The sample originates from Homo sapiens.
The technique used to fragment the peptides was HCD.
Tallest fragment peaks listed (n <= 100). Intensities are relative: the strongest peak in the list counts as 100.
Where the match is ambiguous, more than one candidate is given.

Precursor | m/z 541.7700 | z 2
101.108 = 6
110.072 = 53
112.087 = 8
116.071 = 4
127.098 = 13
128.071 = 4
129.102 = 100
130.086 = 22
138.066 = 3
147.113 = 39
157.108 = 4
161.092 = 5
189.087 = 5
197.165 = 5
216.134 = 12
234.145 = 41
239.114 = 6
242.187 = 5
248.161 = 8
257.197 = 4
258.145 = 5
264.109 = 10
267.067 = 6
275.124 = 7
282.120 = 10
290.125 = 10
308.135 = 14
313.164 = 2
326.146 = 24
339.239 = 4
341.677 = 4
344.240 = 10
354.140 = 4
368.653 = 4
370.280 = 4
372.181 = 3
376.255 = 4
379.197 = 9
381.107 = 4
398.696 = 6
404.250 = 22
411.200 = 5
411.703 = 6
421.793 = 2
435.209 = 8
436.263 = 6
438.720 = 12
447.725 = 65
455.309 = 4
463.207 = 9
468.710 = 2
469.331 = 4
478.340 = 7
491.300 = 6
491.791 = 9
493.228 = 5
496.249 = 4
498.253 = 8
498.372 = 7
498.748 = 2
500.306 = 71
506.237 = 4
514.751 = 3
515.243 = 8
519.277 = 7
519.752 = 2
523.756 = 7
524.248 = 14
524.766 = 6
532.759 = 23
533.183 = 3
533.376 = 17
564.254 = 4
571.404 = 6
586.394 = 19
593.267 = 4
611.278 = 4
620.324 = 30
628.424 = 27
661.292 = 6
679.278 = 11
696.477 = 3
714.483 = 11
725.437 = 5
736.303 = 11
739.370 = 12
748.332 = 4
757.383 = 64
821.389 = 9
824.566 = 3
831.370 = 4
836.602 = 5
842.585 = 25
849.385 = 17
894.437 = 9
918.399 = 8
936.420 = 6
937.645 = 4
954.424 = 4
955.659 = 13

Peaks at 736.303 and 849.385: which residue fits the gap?
Spacing 113.082 -> leucine or isoleucine (L/I), residue mass 113.084.

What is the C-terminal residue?
Lysine, symbol K.

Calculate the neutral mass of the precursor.
1081.525 Da; that is (m/z − 1.00728) times 2.

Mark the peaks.
y1: 147.11
y2: 234.15
y4: 404.25
y5: 519.28
y6: 620.32
y7: 757.38
y7++: 379.20
y8: 894.44
y8++: 447.73
y9++: 498.25
b2: 189.09
b3: 326.15
b4: 463.21
b5: 564.25
b6: 679.28
b7: 736.30
b7++: 368.65
b8: 849.39
b9: 936.42
b9++: 468.71
y1-H2O: 129.10
y1-NH3: 130.09
y2-H2O: 216.13
y7-H2O: 739.37
y8-H2O++: 438.72
b3-H2O: 308.14
b8-H2O: 831.37
b9-H2O: 918.40
a2: 161.09
a4: 435.21
a8: 821.39
p-H2O++: 532.76
internal TH: 239.11
internal GLS: 258.15
internal HH: 275.12
internal HTD: 354.14
immonium K: 101.11
immonium H: 110.07

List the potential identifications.
1. STHHTDGLSK (confidence 90%)